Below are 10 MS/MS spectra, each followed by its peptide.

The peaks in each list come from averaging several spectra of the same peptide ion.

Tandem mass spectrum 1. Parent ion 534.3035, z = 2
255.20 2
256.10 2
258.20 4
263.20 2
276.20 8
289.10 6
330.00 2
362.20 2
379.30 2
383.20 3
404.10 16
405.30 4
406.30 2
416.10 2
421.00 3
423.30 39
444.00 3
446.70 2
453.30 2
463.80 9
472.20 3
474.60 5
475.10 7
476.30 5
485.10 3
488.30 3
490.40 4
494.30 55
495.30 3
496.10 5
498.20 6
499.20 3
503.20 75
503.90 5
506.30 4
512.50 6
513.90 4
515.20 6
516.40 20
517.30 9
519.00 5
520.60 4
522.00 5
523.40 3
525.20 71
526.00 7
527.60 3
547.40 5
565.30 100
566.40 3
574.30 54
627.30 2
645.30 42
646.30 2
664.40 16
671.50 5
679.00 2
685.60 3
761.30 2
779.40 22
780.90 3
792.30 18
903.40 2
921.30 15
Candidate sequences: {"FARKAAFEK": "99%"}
Marked peaks: 276.20 (y2); 423.30 (y3); 494.30 (y4); 565.30 (y5); 503.20 (b4); 574.30 (b5); 645.30 (b6); 792.30 (b7); 921.30 (b8); 258.20 (y2-18); 627.30 (b6-18); 525.20 (prec-18^2+); 495.30 (y4 13C); 566.40 (y5 13C); 646.30 (b6 13C)

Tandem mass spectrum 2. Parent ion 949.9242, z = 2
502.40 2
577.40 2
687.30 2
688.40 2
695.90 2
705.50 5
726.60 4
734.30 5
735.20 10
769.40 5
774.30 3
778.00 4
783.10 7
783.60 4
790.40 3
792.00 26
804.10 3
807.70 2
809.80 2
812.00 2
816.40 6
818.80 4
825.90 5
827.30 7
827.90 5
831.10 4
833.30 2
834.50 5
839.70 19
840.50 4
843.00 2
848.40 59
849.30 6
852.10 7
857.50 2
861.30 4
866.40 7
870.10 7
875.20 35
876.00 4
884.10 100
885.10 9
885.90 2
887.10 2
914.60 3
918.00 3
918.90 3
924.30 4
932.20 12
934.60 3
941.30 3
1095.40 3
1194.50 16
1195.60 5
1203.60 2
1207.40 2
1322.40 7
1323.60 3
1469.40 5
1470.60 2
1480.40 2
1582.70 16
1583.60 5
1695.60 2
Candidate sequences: {"DGM(ox)VNYHDFVQM(ox)ILAN": "99%"}
Marked peaks: 577.40 (y5); 705.50 (y6); 790.40 (y13^2+); 833.30 (b7); 1095.40 (b9); 1194.50 (b10); 1322.40 (b11); 1469.40 (b12); 735.20 (b12^2+); 1582.70 (b13); 792.00 (b13^2+); 848.40 (b14^2+); 884.10 (b15^2+); 688.40 (y6-17); 934.60 (y8-17); 816.40 (b7-17); 875.20 (b15-18^2+); 839.70 (b14-18^2+ or b14-17^2+); 1195.60 (b10 13C); 1323.60 (b11 13C); 1470.60 (b12 13C); 1583.60 (b13 13C)

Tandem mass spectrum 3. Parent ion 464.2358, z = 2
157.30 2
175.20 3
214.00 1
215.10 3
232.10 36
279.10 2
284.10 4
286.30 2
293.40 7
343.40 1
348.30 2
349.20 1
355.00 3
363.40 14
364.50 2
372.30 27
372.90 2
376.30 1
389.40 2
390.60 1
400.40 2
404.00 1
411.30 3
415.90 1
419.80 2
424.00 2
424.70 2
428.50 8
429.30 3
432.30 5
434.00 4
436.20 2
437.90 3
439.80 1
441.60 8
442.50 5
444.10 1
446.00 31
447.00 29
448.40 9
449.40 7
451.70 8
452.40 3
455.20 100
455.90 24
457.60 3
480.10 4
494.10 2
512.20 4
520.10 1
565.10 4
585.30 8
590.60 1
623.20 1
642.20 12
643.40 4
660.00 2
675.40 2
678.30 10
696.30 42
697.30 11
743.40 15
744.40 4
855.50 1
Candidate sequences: {"ALTGHTDGR": "99%"}
Marked peaks: 175.20 (y1); 232.10 (y2); 448.40 (y4); 585.30 (y5); 642.20 (y6); 743.40 (y7); 372.30 (y7^2+); 286.30 (b3); 696.30 (b7); 215.10 (y2-17); 363.40 (y7-18^2+); 678.30 (b7-18); 455.20 (prec-18^2+); 697.30 (b7 13C); 744.40 (y7 13C)

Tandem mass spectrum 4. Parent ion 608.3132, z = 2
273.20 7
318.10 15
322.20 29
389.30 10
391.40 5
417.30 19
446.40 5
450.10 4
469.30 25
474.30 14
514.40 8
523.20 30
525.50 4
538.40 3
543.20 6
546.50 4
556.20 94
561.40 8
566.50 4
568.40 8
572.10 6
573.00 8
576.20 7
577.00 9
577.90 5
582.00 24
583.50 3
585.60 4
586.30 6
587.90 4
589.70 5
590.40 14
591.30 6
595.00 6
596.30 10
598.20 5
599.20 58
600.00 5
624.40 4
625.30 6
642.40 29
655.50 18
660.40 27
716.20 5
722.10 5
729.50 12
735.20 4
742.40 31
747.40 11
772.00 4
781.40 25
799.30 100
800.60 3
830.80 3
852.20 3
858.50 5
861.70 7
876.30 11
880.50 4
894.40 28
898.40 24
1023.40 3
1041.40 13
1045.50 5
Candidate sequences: {"GIFVGSVSM(ox)FR": "99%"}
Marked peaks: 322.20 (y2); 469.30 (y3); 556.20 (y4); 742.40 (y6); 799.30 (y7); 898.40 (y8); 1045.50 (y9); 523.20 (y9^2+); 318.10 (b3); 417.30 (b4); 474.30 (b5); 561.40 (b6); 660.40 (b7); 747.40 (b8); 894.40 (b9); 1041.40 (b10); 781.40 (y7-18); 880.50 (y8-18); 514.40 (y9-18^2+); 543.20 (b6-18); 642.40 (b7-18); 389.30 (a4); 599.20 (prec-18^2+)

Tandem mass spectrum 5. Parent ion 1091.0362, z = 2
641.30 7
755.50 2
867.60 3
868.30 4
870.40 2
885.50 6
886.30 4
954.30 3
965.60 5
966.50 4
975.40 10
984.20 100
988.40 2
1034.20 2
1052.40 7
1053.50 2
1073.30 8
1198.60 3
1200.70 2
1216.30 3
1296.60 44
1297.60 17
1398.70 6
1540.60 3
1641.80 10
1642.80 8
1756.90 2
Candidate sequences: {"DVPNNPFTPFSPINPYYAK": "90%"}
Marked peaks: 641.30 (y5); 755.50 (y6); 965.60 (y8); 1052.40 (y9); 1296.60 (y11); 1641.80 (y14); 984.20 (y17^2+); 885.50 (b8); 1216.30 (b11); 1540.60 (b14); 867.60 (b8-18); 1198.60 (b11-18); 954.30 (a9); 1398.70 (a13); 975.40 (y17-18^2+ or y17-17^2+); 966.50 (y8 13C); 1053.50 (y9 13C); 1297.60 (y11 13C); 1642.80 (y14 13C)

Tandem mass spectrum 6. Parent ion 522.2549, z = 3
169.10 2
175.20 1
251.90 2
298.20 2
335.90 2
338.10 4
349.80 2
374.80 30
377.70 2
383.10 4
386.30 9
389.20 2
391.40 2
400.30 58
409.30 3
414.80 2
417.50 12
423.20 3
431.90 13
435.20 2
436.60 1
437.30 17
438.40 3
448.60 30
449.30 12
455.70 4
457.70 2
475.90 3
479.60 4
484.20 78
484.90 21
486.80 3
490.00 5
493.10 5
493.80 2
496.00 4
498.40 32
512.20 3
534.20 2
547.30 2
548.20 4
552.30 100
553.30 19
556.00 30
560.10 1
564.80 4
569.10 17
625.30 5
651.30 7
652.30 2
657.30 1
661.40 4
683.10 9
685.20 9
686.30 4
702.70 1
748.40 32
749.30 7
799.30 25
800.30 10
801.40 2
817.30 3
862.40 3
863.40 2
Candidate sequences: {"EADIHHNPVDVYR": "99%"}
Marked peaks: 338.10 (y2); 437.30 (y3); 552.30 (y4); 651.30 (y5); 748.40 (y6); 374.80 (y6^2+); 862.40 (y7); 431.90 (y7^2+); 569.10 (y9^2+); 625.30 (y10^2+); 417.50 (y10^3+); 683.10 (y11^2+); 817.30 (b7); 409.30 (b7^2+); 457.70 (b8^2+); 564.80 (b10^2+); 548.20 (b5-18); 799.30 (b7-18); 400.30 (b7-18^2+); 498.40 (b9-18^2+); 556.00 (b10-18^2+); 438.40 (y3 13C); 553.30 (y4 13C); 652.30 (y5 13C); 749.30 (y6 13C); 800.30 (b7-18 13C); 863.40 (y7 13C)

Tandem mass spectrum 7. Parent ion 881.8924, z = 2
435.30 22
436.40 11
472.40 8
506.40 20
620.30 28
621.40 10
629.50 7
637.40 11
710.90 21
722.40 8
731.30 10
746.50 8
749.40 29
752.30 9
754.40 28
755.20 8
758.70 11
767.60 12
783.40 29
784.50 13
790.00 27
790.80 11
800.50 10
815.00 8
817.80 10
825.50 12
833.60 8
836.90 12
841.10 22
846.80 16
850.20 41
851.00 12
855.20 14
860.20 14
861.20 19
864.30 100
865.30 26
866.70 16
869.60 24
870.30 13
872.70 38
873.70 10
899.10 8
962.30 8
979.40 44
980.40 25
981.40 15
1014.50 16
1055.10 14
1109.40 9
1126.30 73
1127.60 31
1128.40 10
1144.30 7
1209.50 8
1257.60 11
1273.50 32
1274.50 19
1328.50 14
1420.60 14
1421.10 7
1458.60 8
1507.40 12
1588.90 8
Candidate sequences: {"ALASFM(ox)FDDENAM(ox)IR": "99%"}
Marked peaks: 435.30 (y3); 506.40 (y4); 620.30 (y5); 749.40 (y6); 864.30 (y7); 979.40 (y8); 1126.30 (y9); 1273.50 (y10); 1420.60 (y11); 710.90 (y11^2+); 1507.40 (y12); 754.40 (y12^2+); 790.00 (y13^2+); 1014.50 (b9); 1257.60 (b11); 1328.50 (b12); 731.30 (y6-18); 962.30 (y8-17); 1109.40 (y9-17); 472.40 (b5-18); 1458.60 (b13-17); 637.40 (b6 or y10^2+); 872.70 (prec-18^2+); 621.40 (y5 13C); 865.30 (y7 13C); 980.40 (y8 13C); 1274.50 (y10 13C)

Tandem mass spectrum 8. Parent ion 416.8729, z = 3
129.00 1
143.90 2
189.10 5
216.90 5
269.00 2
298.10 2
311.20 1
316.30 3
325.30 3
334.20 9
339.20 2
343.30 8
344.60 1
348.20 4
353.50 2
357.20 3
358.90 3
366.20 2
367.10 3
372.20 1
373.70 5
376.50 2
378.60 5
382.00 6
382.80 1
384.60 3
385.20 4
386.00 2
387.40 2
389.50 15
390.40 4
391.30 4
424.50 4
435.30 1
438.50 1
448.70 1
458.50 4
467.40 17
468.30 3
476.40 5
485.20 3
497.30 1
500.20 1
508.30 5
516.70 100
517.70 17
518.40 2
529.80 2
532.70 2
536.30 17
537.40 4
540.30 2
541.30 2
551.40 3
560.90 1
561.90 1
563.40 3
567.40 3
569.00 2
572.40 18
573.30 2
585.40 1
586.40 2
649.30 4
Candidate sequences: {"DTVHM(ox)IFNQK": "99%"}
Marked peaks: 536.30 (y4); 649.30 (y5); 325.30 (y5^2+); 467.40 (y7^2+); 516.70 (y8^2+); 567.40 (y9^2+); 357.20 (b6^2+); 189.10 (a2); 537.40 (y4 13C)

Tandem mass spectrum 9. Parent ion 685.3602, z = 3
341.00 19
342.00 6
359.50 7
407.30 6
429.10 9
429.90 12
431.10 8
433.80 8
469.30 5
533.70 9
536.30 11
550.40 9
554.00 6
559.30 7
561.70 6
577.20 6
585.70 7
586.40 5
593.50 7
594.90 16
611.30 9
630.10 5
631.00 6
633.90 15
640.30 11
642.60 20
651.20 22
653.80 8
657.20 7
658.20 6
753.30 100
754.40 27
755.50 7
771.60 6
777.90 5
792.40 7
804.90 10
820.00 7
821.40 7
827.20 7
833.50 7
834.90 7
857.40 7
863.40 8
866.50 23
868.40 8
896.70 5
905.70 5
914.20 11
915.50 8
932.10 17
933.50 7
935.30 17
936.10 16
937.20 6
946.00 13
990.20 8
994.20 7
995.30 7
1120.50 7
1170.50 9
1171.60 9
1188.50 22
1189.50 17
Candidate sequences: {"IASLSTFLVGAGAIGC(cam)EM(ox)LK": "99%"}
Marked peaks: 407.30 (y3); 536.30 (y4); 753.30 (y6); 866.50 (y7); 433.80 (y7^2+); 469.30 (y8^2+); 533.70 (y10^2+); 561.70 (y11^2+); 611.30 (y12^2+); 935.30 (y18^2+); 833.50 (b8); 559.30 (b12^2+); 1188.50 (b13); 594.90 (b13^2+); 651.20 (b14^2+); 550.40 (b12-18^2+); 642.60 (b14-18^2+); 754.40 (y6 13C); 1189.50 (b13 13C)

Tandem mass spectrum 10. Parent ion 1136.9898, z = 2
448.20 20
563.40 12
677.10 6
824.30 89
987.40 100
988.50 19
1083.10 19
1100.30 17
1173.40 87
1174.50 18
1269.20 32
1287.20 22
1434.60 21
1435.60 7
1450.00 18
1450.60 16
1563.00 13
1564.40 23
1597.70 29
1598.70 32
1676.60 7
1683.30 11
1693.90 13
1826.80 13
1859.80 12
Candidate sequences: {"AEVDNFYNFWYNFDSWR": "90%"}
Marked peaks: 448.20 (y3); 563.40 (y4); 824.30 (y6); 987.40 (y7); 1173.40 (y8); 1434.60 (y10); 1597.70 (y11); 1100.30 (b9); 988.50 (y7 13C); 1174.50 (y8 13C); 1435.60 (y10 13C); 1598.70 (y11 13C)

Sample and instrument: The biological material was derived from Schizosaccharomyces pombe. Method used for fragmentation: CID. The fragment scans are low resolution (about ±0.5 m/z).